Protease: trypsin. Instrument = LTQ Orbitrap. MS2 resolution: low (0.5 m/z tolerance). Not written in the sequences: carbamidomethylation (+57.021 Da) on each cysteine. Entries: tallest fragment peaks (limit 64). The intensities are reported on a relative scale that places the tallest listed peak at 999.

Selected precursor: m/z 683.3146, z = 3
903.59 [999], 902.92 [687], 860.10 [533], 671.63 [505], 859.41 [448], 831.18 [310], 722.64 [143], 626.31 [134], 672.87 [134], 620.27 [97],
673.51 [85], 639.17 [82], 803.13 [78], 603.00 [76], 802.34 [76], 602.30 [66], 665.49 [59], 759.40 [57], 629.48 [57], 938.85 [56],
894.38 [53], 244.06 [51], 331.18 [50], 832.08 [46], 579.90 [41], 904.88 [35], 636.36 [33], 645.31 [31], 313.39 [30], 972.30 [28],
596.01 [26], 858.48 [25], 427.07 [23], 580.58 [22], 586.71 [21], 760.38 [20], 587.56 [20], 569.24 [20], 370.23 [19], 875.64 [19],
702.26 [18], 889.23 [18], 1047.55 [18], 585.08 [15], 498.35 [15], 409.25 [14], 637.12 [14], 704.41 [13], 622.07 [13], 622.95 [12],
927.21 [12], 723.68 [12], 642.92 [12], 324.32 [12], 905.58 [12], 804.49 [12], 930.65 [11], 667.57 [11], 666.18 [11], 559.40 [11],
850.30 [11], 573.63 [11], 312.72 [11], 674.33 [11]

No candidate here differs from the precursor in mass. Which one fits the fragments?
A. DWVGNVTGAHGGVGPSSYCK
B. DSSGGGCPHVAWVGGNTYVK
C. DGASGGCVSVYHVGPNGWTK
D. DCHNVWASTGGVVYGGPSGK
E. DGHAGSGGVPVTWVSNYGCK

Pick C, DGASGGCVSVYHVGPNGWTK. Ion types: b and y; matched: 2 for A, 3 for B, 19 for C, 6 for D and 3 for E.

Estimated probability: 99%
Ions assigned: {"902.92": "y_17++", "859.41": "y_16++", "831.18": "y_15++", "722.64": "y_13++ or b_15++", "626.31": "y_18+++", "620.27": "y_11-H2O++ or y_18-H2O+++", "639.17": "y_19-H2O+++", "802.34": "y_14++", "759.40": "y_7", "629.48": "y_11++", "244.06": "b_3", "331.18": "b_4", "579.90": "y_10++", "636.36": "b_13-H2O++", "596.01": "b_12++", "858.48": "y_8", "586.71": "b_12-H2O++", "760.38": "y_7 M+1"}